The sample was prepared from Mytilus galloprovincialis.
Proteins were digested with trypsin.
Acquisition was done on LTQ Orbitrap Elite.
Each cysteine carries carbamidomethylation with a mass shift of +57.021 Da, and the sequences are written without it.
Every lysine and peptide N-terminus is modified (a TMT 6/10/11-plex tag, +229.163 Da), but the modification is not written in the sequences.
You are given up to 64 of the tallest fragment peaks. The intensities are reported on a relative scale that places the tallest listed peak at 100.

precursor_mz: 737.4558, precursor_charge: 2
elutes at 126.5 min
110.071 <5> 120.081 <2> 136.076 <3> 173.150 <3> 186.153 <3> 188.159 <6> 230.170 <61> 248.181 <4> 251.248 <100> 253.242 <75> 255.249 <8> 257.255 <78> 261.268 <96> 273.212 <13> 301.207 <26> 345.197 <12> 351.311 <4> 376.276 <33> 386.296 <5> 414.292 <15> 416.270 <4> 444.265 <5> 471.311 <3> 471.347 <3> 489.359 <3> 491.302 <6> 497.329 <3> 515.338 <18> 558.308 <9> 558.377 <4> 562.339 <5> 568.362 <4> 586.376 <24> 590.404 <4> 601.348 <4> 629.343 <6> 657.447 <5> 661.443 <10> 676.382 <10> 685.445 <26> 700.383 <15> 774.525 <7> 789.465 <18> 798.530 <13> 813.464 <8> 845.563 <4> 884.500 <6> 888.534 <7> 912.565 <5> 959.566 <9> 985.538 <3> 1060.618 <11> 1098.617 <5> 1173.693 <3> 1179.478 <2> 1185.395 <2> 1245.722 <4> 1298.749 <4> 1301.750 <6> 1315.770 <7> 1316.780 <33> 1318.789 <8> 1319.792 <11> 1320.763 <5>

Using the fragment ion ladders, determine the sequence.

Precursor (2+) at m/z 737.4558: neutral mass 1472.897 Da.

y series | from C-terminus | start H2O + H+ (19.018):
y1 376.276: +357.258 = K(+229.16)
y2 491.302: +115.026 = D
y3 562.339: +71.037 = A
y4 676.382: +114.043 = N
y5 789.465: +113.083 = L/I
y6 888.534: +99.069 = V
y7 959.566: +71.032 = A
y8 1060.618: +101.052 = T
y9 1173.693: +113.075 = L/I
End of the y ladder to MH+: 300.21 = A with the terminal +229.16

From the N-terminus, the b series, with one proton (1.007) as its origin:
b1 301.207: +300.200 = A with the terminal +229.16
b2 414.292: +113.085 = L/I
b3 515.338: +101.046 = T
b4 586.376: +71.038 = A
b5 685.445: +99.069 = V
b6 798.530: +113.085 = L/I
b7 912.565: +114.035 = N
Interval from the last b ion to the full peptide (MH+ less H2O): 543.33 = possibly K(+229.16) + W (order not shown)

Spectrum assigned to AITAVLNADK (calc. 1472.897 Da). The mass differences alone cannot distinguish L from I.

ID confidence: very high, 99%
Identified fragments: y1 at 376.28, y2 at 491.30, y3 at 562.34, y4 at 676.38, y5 at 789.47, y6 at 888.53, y7 at 959.57, y8 at 1060.62, y9 at 1173.69, b1 at 301.21, b2 at 414.29, b3 at 515.34, b4 at 586.38, b5 at 685.45, b6 at 798.53, b7 at 912.57, b3-H2O at 497.33, b4-H2O at 568.36, a1 at 273.21, a2 at 386.30, a4 at 558.38, a5 at 657.45, whole tag at 230.17